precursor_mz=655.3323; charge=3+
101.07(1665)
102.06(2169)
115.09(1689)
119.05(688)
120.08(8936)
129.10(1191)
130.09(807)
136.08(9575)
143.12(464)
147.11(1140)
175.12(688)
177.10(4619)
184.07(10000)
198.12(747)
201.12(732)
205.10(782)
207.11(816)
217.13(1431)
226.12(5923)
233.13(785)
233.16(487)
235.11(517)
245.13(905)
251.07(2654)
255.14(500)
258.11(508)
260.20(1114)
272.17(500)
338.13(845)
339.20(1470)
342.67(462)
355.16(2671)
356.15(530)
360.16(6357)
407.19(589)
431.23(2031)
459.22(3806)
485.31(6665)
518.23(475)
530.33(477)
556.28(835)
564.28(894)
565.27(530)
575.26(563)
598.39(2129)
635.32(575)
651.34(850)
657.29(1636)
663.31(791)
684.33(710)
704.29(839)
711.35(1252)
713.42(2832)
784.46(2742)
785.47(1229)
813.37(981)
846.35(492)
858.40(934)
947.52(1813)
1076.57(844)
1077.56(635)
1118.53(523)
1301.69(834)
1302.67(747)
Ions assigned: 136.08 [immonium Y] | 120.08 [immonium F] | 485.31 [y4] | 360.16 [int(PFD)] | 226.12 [int(PQ)] | 177.10 [a2] | 459.22 [int(PFDV)] | 713.42 [y6] | 784.46 [y7] | 355.16 [int(PQE)] | 102.06 [immonium E] | 598.39 [y5] | 947.52 [y8] | 101.07 [immonium Q] | 339.20 [int(LPQ)] | 217.13 [int(FP-CO)] | 129.10 [y1-H2O] | 147.11 [y1] | 260.20 [y2] | 245.13 [int(FP)] | 651.34 [y11 2+] | 1076.57 [y9] | 704.29 [int(PQEYAD)] | 556.28 [int(PFDVP)] | 1301.69 [y11] | 207.11 [int(YA-CO)] | 130.09 [y1-NH3] | 663.31 [b6] | 205.10 [b2] | 198.12 [int(PQ-CO)] | 635.32 [a6] | 235.11 [int(YA)] | 258.11 [int(QE)] | 518.23 [int(PQEY)]
Likeliest peptide: GFPFDVPQEYADLPQLK, 99%
Molecular formula: C93H134N20O27 | Calculated mass: 1962.9727 Da | Matched intensity: 69% | Bond coverage: 10 of 16 | Protein: peptidylprolyl isomerase (D9Q98_005486, A0A9D4TM31) | Protein positions: 202-218 | Order not shown by the fragments: G1-F2, P3-V6, P7-Q8, P14-Q15

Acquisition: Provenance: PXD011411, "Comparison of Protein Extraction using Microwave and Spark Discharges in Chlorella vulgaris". Sample organism: Chlorella vulgaris. Sample conditions: material: whole cells; treatment: spark discharge; extract: pellet; time: directly processed. The digest was prepared with trypsin. Mass spectrometer: Q Exactive. Fragmentation method: HCD.